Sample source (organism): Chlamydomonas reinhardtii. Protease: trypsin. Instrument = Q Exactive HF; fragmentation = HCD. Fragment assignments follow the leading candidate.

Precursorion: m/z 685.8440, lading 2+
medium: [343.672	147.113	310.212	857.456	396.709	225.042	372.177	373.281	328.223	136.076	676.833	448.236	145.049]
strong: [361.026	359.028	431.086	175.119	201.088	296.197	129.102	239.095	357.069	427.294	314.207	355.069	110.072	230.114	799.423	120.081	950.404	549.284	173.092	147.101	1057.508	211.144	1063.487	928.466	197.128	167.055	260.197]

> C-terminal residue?
Residue: arginine (R).

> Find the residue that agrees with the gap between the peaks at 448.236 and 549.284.
A residue mass of 101.048, that of threonine (T), matches the observed gap of 101.048.

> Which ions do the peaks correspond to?
175.12 y1 +R, 448.24 y4 +AMA, 549.28 y5 +T, 343.67 y6++ +H, 799.42 y7 +I, 928.47 y8 +E, 1057.51 y9 +E, 201.09 b2 +EA, 173.09 a2, 676.83 p-H2O++, 372.18 int(LEE), 110.07 imm H

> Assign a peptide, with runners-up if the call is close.
EALEEIHTAMAR (0.99)